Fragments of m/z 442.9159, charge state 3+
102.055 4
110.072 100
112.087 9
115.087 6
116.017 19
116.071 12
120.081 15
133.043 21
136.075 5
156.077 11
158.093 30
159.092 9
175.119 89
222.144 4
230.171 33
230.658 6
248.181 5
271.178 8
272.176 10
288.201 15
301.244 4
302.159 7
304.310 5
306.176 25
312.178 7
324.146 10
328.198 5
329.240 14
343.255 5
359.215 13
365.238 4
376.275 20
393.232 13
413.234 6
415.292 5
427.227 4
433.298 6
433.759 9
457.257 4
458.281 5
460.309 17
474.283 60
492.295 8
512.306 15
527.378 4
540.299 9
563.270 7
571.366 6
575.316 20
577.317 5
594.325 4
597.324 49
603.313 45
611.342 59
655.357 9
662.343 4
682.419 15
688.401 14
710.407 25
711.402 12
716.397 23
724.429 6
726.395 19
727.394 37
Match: [+229.1629]-VNC[+57.0215]LHWIR
Certainty: 99%
Lower-ranked matches: -
Monoisotopic mass: 1325.7230 Da
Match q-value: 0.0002
Protein match: Elongator complex protein 2 (Elp2, Q496Z0)
Organism: Rattus norvegicus
Order not shown by the fragments: N2-C3
Matched peaks:
imm(H): 110.072
y1: 175.119
y3: 474.283
y4: 611.342
b3: 603.313
intact tag: 230.171
y1-NH3: 158.093
y4++: 306.176
b4: 716.397
imm(C(cam)): 133.043
a3: 575.316
y2: 288.201
a4: 688.401
b1: 329.240
int(HW): 324.146
imm(R-NH3): 112.087
imm(W): 159.092
y2-NH3: 271.178
y5: 724.429
a2: 415.292
a1: 301.244
b5++: 427.227
y3-NH3: 457.257

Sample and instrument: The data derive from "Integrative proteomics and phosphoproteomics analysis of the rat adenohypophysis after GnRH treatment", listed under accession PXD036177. Sample origin: Rattus norvegicus. Sample details: material: adenohypophysis; multiplexed conditions: negative control and GnRH (gonadorelin) treated. The peptides come from proteins digested with trypsin. Fragment spectra were generated by HCD and measured on Q Exactive HF.